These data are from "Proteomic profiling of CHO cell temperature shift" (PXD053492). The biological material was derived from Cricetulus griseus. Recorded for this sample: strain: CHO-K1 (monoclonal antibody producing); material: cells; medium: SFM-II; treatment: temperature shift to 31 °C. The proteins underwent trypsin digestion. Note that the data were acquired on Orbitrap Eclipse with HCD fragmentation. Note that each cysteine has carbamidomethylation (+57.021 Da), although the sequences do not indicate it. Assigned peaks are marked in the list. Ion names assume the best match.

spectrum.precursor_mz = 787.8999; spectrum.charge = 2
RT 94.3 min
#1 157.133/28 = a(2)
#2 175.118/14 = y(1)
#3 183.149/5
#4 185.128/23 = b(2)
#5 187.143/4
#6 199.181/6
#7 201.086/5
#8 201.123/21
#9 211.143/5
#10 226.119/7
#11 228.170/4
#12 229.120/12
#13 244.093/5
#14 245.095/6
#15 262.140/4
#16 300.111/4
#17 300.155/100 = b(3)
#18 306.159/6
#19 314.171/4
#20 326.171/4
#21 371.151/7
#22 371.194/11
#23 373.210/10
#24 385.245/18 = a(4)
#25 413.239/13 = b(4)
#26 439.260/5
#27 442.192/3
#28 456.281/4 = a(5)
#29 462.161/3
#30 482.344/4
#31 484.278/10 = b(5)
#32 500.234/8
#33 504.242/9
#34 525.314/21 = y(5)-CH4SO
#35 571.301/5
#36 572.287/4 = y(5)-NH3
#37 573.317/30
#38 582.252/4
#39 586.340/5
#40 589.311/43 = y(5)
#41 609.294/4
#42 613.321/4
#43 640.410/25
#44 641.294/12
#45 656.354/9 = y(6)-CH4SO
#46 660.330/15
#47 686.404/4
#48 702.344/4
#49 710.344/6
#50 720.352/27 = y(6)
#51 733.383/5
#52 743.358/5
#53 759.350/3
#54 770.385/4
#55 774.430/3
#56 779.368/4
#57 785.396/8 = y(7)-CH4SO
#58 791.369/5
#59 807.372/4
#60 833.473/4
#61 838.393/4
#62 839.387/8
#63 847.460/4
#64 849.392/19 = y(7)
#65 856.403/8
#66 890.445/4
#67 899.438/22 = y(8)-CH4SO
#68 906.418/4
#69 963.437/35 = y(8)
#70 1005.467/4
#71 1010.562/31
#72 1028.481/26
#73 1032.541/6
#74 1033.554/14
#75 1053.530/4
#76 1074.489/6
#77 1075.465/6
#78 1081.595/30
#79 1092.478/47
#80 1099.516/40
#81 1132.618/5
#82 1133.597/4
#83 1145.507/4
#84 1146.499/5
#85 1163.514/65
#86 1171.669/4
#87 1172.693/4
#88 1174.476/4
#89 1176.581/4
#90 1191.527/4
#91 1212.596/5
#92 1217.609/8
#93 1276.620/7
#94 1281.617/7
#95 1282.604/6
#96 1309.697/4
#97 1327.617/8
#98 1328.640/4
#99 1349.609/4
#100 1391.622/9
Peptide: ALDIAKNEMPGLM[+15.9949]R (confidence 80%) or ALDIAKNEM[+15.9949]PGLMR (confidence 15%)
From protein: Adenosylhomocysteinase (A0A8C2LPS4); Taxon: Cricetulus griseus; Observed mass: 1573.785 Da